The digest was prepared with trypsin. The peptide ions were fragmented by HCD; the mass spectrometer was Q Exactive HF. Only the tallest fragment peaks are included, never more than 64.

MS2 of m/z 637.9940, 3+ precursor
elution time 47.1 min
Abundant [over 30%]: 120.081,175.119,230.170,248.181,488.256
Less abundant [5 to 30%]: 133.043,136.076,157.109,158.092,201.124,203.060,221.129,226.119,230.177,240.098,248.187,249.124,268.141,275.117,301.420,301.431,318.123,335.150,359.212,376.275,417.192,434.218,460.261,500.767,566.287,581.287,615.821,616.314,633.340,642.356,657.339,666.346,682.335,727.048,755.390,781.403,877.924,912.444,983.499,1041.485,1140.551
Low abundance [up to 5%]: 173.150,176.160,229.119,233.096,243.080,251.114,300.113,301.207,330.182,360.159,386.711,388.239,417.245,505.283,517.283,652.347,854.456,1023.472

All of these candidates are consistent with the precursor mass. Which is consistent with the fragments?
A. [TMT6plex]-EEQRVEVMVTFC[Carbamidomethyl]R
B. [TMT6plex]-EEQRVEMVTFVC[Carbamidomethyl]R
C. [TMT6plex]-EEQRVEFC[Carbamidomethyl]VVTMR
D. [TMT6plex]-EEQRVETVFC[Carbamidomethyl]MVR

Selected: B, [TMT6plex]-EEQRVEMVTFVC[Carbamidomethyl]R.

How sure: 99%
Fragment matches:
230.17 tag ion
175.12 y1
120.08 Imm-F
488.26 b2
318.12 y2-17
682.34 y5
755.39 b4-17
781.40 y6
158.09 y1-17
912.44 y7
1041.49 y8
133.04 Imm-C(cam)
359.21 b1
434.22 y3
666.35 b9^2
616.31 b3
657.34 b9-18^2
221.13 int(TF-28)
1140.55 y9
983.50 b6-17
500.77 b6^2
335.15 y2
581.29 y4
566.29 b7^2
460.26 a2
201.12 int(VT)
249.12 int(TF)
157.11 y1-18
615.82 b8^2
417.19 y3-17
229.12 int(VE)
1023.47 y8-18
360.16 int(VEM)
854.46 b5-17
386.71 b4^2